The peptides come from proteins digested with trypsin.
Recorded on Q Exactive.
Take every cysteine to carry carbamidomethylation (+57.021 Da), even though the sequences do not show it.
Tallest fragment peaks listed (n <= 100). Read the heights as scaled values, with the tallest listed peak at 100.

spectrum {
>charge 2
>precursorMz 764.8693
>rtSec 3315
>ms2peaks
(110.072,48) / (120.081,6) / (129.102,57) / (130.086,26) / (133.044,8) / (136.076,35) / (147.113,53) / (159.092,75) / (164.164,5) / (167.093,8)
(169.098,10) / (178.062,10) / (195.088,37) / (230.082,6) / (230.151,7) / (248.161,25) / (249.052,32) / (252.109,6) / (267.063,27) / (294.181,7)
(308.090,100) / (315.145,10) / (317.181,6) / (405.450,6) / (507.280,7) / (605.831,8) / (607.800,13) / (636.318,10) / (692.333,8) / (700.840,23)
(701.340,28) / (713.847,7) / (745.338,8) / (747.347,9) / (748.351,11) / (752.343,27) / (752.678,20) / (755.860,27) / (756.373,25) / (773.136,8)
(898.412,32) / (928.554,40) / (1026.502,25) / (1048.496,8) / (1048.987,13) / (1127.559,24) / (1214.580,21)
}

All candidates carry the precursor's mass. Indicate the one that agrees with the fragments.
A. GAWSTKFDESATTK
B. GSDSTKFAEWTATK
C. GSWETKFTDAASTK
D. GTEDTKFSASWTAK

Choice A, GAWSTKFDESATTK. Matched b and y fragment ions: 11 for A, 2 for B, 2 for C and 1 for D.

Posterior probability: 0.99
Peak assignments: y1 +K at 147.113 | y2 +T at 248.161 | y5 +SAT at 507.280 | y6 +E at 636.318 | y8 +FD at 898.412 | y9 +K at 1026.502 | y10 +T at 1127.559 | y11 +S at 1214.580 | y11^2+ at 607.800 | y12^2+ +W at 700.840 | b3 +GAW at 315.145 | y1-H2O at 129.102 | y1-NH3 at 130.086 | y2-H2O at 230.151 | y12-NH3^2+ at 692.333 | precursor-H2O^2+ at 755.860 | internal-STK at 317.181 | imm(F) at 120.081 | imm(W) at 159.092 | y12^2+ M+1 at 701.340